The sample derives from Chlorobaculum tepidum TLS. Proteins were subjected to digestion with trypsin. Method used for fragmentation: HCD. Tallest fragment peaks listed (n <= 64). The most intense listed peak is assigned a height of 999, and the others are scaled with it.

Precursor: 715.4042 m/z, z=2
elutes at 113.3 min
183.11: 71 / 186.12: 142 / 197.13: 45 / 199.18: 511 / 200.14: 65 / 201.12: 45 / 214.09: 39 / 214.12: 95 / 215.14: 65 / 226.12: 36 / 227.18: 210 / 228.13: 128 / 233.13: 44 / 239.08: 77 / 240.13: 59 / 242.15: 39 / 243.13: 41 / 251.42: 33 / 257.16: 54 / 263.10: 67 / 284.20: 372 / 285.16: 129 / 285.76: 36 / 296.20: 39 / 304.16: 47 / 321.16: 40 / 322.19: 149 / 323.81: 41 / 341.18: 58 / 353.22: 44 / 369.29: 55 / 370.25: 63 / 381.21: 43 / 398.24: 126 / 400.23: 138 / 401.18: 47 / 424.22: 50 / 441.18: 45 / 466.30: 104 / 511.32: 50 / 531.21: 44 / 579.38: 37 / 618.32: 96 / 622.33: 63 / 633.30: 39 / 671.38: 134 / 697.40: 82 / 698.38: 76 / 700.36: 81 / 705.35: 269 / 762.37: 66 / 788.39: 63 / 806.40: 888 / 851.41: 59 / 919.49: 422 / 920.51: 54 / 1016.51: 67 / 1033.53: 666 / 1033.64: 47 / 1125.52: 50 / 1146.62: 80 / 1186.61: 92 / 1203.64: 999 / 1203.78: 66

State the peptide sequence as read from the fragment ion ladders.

The precursor at m/z 715.4042, charge 2+, has a neutral mass of 1428.794 Da.

y series | from C-terminus | start H2O + H+ (19.018):
y2 304.16: +285.14 = maybe E + R, or V + W; order not shown
y? 618.32: +314.16 = maybe K + W; order not shown
y? 705.35: +87.03 = S
y? 806.40: +101.05 = T
y? 919.49: +113.09 = L/I
y? 1033.53: +114.04 = N
y? 1146.62: +113.09 = L/I
y? 1203.64: +57.02 = G
From the end of the y ladder to the whole peptide (MH+): 226.16 = perhaps L/I + L/I

b series (read from the N-terminus; start 1.007, a proton):
b2 227.18: +226.17 = perhaps L/I + L/I
b3 284.20: +57.02 = G
b5 511.32: +227.12 = maybe A + R, or L/I + N, or Q + V; order not shown

Combined: [226.17]GLNLTS[314.16][285.14]. These steps give only the mass of each gap. I and L are not distinguished.

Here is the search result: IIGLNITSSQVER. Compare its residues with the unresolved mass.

226.17: II, 226.168 by calculation
314.16: SQV, 314.159 by calculation
285.14: ER, 285.144 by calculation
Its calculated mass is 1428.794 Da, and the precursor gives 1428.794.

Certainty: 0.99
Marked peaks: {"1203.64": "y11", "806.40": "y7", "1033.53": "y9", "199.18": "a2", "919.49": "y8", "284.20": "b3", "705.35": "y6", "227.18": "b2", "285.16": "internal GLN", "228.13": "internal LN", "398.24": "internal IGLN", "618.32": "y5", "1186.61": "y11-NH3", "1146.62": "y10", "1016.51": "y9-NH3", "215.14": "internal IT", "200.14": "internal LN-CO", "788.39": "y7-H2O", "511.32": "b5", "304.16": "y2", "197.13": "internal IT-H2O"}